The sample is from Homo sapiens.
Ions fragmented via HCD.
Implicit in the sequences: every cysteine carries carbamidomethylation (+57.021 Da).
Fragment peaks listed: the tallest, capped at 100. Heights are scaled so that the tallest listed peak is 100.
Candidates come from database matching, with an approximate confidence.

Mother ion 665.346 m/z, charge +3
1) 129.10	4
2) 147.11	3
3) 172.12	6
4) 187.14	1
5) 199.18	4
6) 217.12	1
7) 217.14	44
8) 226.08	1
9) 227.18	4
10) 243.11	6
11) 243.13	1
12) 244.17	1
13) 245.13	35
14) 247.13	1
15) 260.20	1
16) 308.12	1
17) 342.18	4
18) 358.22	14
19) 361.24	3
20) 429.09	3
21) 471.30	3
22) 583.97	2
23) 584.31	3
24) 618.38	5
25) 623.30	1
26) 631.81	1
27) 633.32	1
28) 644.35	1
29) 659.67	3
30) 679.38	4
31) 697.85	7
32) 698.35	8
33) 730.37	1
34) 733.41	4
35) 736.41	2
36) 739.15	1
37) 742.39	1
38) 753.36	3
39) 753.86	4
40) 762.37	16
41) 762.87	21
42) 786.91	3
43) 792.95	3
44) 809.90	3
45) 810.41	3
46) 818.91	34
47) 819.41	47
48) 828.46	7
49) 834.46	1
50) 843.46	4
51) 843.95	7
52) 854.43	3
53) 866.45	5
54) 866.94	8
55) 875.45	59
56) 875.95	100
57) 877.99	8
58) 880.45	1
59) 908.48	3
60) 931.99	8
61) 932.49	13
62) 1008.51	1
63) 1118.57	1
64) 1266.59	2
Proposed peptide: MLLLEKEEQM[+15.9949]DGTVTLK (confidence 0.99)
Modifications: oxidation on M10 | Calculated mass: 1993.0112 Da | Matched intensity: 88% | From protein: DNA damage-binding protein 1 (DDB1, Q16531) | Position in protein: 282-298 | Organism: Homo sapiens
Peak annotations: y(1) 147.11; y(2) 260.20; y(3) 361.24; y(6) 618.38; y(7) 733.41; y(8) 880.45; y(9) 1008.51; y(11) 1266.59; y(12)++ 697.85; y(13)++ 762.37; y(14)++ 818.91; y(15)++ 875.45; y(15)+++ 583.97; y(16)++ 931.99; b(2) 245.13; b(3) 358.22; b(4) 471.30; y(1)-H2O 129.10; y(13)-CH4SO++ 730.37; y(13)-H2O++ 753.36; y(13)-NH3++ 753.86; y(14)-CH4SO++ 786.91; y(14)-H2O++ 809.90; y(15)-CH4SO++ 843.46; y(15)-H2O++ 866.45; y(15)-NH3++ 866.94; a(2) 217.14; prec-NH3+++ 659.67; internal LL-CO 199.18; internal LL 227.18; internal LE 243.13; y(15)+++ iso1 584.31; y(12)++ iso1 698.35; y(13)++ iso1 762.87; y(14)-H2O++ iso1 810.41; y(14)++ iso1 819.41; y(15)-CH4SO++ iso1 843.95; y(15)++ iso1 875.95; y(16)++ iso1 932.49